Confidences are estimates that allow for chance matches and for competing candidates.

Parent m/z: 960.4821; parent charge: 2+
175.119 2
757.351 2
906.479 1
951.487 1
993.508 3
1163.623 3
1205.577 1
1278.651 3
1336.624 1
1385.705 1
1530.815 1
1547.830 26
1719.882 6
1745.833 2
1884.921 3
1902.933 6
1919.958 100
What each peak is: 1919.958 -> precursor, 1547.830 -> y14, 1719.882 -> y16, 1278.651 -> y12, 1163.623 -> y11, 993.508 -> y9, 757.351 -> b7, 1745.833 -> b17, 175.119 -> y1, 951.487 -> precursor-H2O^2+, 1530.815 -> y14-NH3, 906.479 -> y8
Plausible peptides: {"AEGDLRDGLSASQIFANR": "very likely, 90%"}
PTMs: none; Theoretical neutral mass: 1918.9497 Da; Precursor mass error: -0.0 ppm; Measured neutral mass: 1918.950 Da; Order not shown by the fragments: A1-E2, G3-D4, L5-R6, G8-L9, A11-N17

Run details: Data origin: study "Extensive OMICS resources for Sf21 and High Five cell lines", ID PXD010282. The study covers Spodoptera frugiperda and Trichoplusia ni. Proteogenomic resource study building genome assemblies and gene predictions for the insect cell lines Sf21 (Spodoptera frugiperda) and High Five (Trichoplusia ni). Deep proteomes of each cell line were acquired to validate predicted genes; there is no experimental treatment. Recorded for this sample: strain: High Five; material: cells; extract: tryptic peptides, high pH reversed-phase prefractionated; method: MaxQuant Andromeda peak list, HCD FTMS. The enzyme used for digestion was trypsin. Peaks come from MaxQuant's processed lists, in which most multiply charged fragments are given as 1+.